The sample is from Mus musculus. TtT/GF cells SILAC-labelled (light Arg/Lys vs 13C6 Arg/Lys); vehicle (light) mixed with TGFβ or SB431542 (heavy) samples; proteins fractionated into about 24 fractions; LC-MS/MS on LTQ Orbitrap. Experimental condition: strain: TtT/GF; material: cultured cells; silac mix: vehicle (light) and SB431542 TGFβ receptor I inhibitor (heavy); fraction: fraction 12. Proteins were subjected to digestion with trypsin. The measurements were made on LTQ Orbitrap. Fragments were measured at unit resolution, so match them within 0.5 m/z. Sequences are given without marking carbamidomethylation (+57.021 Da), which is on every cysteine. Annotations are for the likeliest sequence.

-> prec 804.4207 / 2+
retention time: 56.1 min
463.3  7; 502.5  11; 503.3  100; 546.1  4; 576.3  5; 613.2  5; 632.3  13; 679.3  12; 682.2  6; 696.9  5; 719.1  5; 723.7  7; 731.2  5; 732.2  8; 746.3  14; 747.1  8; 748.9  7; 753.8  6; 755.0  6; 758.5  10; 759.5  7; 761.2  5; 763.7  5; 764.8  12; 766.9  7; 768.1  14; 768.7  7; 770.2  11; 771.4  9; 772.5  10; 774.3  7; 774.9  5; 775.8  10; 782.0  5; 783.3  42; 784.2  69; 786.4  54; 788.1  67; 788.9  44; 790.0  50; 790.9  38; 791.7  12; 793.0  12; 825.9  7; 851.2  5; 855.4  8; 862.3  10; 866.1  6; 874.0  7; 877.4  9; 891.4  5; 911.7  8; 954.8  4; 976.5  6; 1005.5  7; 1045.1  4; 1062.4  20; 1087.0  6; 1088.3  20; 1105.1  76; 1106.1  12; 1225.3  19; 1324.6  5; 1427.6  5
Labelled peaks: 503.3 is y5+ | 546.1 is b5+ | 613.2 is y11++ | 632.3 is y6+ | 731.2 is b7+ | 746.3 is y7+ | 747.1 is y7+ isotope | 755.0 is y14++ | 862.3 is b8+ | 877.4 is y8+ | 976.5 is b9+ | 1005.5 is y9+ | 1062.4 is y10+ | 1088.3 is b10-NH3+ | 1225.3 is y11+ | 1324.6 is y12+ | 1427.6 is b14+
Proposed sequence: VALVYGQMNEPPGAR(+6) - 0.99
Modified residues: a heavy SILAC label on R15 | Molecular formula: C64[13C]6H112N20O21S | Calculated monoisotopic mass: 1606.8233 Da | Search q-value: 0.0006 | Taxon: Mus musculus | Neutral mass: 1606.827 Da | Residues the ladder does not order: A2-L3, P11-A14